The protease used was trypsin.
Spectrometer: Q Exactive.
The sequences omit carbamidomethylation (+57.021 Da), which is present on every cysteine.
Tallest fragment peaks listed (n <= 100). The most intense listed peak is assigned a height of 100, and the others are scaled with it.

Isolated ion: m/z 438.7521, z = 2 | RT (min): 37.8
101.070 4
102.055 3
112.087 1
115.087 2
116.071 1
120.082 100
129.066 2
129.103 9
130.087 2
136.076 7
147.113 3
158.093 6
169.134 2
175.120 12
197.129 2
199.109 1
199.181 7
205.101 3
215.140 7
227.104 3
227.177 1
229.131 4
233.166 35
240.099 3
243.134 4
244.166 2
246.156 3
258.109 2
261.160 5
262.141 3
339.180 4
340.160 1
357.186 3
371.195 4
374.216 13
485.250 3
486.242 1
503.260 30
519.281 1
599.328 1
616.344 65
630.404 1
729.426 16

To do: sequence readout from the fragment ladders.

With m/z 438.7521 and charge 2+, the precursor has a neutral mass of 875.490 Da.

y-ion series, C-terminus onward, starting at 19.018 (water plus a proton):
y1 175.120: +156.102 = R
y2 246.156: +71.036 = A
y3 374.216: +128.060 = Q
y4 503.260: +129.044 = E
y5 616.344: +113.084 = L/I
y6 729.426: +113.082 = L/I
Step from the last y ion to MH+: 147.07 = F

For the matched peptide, FLIEQAR, the calculated mass is 875.487 Da. These steps cannot tell L from I.

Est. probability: 0.99
Identified fragments: 120.082 imm(F), 616.344 y5+, 233.166 a2+, 503.260 y4+, 729.426 y6+, 374.216 y3+, 175.120 y1+, 199.181 int LI-CO, 215.140 int IE-CO, 158.093 y1-NH3+, 261.160 b2+, 229.131 y2-NH3+, 101.070 imm(Q), 243.134 int IE, 371.195 int IEQ, 240.099 int EQ-H2O, 246.156 y2+, 357.186 y3-NH3+, 485.250 y4-H2O+, 102.055 imm(E), 258.109 int EQ, 227.177 int LI, 112.087 imm(R-NH3)